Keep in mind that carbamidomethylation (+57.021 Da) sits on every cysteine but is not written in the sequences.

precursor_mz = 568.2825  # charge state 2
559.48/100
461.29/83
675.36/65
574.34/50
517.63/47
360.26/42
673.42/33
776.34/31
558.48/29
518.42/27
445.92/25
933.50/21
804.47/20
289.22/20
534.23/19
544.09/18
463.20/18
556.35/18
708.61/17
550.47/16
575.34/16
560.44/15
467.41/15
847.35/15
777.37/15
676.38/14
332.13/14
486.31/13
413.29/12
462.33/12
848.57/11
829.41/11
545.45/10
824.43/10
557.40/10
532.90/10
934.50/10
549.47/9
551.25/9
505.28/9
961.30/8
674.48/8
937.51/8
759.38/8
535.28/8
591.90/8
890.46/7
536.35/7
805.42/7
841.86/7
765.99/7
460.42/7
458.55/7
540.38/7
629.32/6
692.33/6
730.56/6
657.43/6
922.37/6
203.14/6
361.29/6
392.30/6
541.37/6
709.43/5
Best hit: AMEMVLTANR, very strong
Modifications: none
Molecular formula: C46H82N14O15S2
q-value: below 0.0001
Protein: Enoyl-CoA hydratase, mitochondrial (A0A8W8ICD2)
Location: 194-203
Precursor neutral mass: 1134.550 Da
Order not shown by the fragments: N9-R10
What each peak is: b2 203.14, y2 289.22, b3 332.13, y3 360.26, y3 iso1 361.29, y4 461.29, y4 iso1 462.33, b4 463.20, y8(2+) 467.41, y9(2+) 532.90, a5 534.23, y5-H2O 556.35, prec-H2O(2+) 559.48, y5 574.34, y5 iso1 575.34, b6-H2O 657.43, y6 673.42, y6 iso1 674.48, b6 675.36, b6 iso1 676.38, b7-NH3 759.38, b7 776.34, b7 iso1 777.37, y7 804.47, y7 iso1 805.42, b8-H2O 829.41, b8 847.35, y8 933.50, y8 iso1 934.50

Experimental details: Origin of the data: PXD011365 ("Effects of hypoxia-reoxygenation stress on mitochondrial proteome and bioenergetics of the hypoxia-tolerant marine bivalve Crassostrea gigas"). This sample is of Magallana gigas origin. Sample conditions: material: gill mitochondria; extract: phosphoprotein-enriched mitochondrial proteins. Cleavage enzyme: trypsin. Fragment m/z values are accurate only to about 0.5.